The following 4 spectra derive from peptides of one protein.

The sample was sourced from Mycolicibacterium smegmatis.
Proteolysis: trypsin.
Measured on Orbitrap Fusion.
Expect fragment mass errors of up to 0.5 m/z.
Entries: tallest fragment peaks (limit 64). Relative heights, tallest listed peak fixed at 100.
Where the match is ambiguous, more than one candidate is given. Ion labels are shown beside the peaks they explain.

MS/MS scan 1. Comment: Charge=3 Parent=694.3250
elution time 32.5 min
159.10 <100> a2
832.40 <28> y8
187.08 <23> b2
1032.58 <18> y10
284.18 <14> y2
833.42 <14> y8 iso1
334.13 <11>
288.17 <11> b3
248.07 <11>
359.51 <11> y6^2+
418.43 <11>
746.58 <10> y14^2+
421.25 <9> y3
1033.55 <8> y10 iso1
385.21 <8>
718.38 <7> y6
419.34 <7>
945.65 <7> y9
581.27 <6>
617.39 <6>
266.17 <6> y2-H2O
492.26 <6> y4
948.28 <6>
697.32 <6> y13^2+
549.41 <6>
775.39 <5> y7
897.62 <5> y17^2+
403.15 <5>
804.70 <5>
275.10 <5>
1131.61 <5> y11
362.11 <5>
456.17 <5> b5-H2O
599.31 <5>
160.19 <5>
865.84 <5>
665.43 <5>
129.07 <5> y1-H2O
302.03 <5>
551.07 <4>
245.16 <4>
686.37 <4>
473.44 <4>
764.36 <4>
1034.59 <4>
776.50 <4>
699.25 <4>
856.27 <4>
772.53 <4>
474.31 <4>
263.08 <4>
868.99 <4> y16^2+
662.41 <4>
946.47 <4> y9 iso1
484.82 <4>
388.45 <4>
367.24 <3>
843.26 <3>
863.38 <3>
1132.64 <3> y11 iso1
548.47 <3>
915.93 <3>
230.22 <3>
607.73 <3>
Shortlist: {"SVTGEDVDM(ox)VSLGGPEAHHK": "99%"}

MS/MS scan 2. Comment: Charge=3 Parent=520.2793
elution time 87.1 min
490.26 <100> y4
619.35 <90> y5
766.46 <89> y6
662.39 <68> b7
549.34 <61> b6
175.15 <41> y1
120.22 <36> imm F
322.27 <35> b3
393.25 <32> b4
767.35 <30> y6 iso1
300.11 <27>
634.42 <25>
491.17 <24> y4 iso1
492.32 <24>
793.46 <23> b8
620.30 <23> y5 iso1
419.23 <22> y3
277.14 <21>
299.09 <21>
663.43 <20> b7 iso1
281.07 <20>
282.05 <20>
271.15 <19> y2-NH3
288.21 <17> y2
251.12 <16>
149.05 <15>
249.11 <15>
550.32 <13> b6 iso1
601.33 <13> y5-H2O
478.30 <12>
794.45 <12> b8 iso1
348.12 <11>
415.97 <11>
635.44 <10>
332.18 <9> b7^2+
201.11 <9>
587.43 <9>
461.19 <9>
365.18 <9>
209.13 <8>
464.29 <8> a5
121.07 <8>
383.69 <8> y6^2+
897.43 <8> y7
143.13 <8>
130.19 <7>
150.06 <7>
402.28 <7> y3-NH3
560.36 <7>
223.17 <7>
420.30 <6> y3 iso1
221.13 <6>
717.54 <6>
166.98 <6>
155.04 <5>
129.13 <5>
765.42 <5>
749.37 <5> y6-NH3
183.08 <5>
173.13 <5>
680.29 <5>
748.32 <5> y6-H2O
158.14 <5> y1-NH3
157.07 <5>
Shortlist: {"ALHAVGLMFEAMIR": "99%"}

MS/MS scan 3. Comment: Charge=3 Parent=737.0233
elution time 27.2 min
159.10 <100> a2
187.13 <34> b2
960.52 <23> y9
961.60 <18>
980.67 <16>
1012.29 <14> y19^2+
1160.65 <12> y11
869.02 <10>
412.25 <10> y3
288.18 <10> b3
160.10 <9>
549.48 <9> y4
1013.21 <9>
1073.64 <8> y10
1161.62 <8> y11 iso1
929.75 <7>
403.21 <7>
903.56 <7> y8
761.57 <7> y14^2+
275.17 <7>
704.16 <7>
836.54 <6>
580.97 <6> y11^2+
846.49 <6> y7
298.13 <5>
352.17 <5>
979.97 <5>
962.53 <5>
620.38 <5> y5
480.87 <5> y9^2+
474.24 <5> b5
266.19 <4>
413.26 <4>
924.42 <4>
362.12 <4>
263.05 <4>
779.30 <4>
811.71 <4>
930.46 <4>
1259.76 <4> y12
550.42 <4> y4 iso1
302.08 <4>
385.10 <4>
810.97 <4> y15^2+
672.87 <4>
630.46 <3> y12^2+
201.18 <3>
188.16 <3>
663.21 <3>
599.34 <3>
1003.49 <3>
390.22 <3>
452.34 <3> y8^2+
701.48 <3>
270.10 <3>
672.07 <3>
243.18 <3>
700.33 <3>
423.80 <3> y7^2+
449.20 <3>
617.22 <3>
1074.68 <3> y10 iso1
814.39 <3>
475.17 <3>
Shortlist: {"SVTGEDVDM(ox)VSLGGPEAHHKK": "99%"}

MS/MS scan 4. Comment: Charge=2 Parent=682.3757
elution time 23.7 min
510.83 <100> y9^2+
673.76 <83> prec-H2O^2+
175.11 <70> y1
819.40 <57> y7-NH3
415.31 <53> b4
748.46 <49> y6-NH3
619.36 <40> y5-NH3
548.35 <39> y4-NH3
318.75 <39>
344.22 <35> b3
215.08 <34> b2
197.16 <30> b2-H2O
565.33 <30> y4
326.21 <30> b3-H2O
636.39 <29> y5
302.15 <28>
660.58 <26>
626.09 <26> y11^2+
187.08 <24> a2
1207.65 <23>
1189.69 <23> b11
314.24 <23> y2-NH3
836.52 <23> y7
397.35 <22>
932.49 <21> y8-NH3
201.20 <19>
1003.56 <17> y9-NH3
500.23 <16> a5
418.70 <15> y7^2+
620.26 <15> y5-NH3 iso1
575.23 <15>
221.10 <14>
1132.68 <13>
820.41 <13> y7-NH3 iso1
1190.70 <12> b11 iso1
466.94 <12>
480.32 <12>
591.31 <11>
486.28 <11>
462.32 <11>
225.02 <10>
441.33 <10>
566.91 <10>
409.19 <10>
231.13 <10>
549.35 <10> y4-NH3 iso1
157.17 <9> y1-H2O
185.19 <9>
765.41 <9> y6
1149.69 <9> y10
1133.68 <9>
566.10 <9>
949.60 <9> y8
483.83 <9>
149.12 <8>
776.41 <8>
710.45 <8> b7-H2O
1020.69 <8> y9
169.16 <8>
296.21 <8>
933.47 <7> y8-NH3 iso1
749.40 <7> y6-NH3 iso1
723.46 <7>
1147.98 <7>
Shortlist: {"LTEALAEAPHRR": "99%"}

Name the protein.
Propionyl-CoA carboxylase beta chain (MSMEG_4329, A0R0B6).

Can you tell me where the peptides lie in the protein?
ALHAVGLMFEAMIR (107-120), SVTGEDVDMVSLGGPEAHHK (167-186), SVTGEDVDMVSLGGPEAHHKK (167-187), LTEALAEAPHRR (455-466).

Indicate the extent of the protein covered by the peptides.
In residues: 47 of 474, or 10%.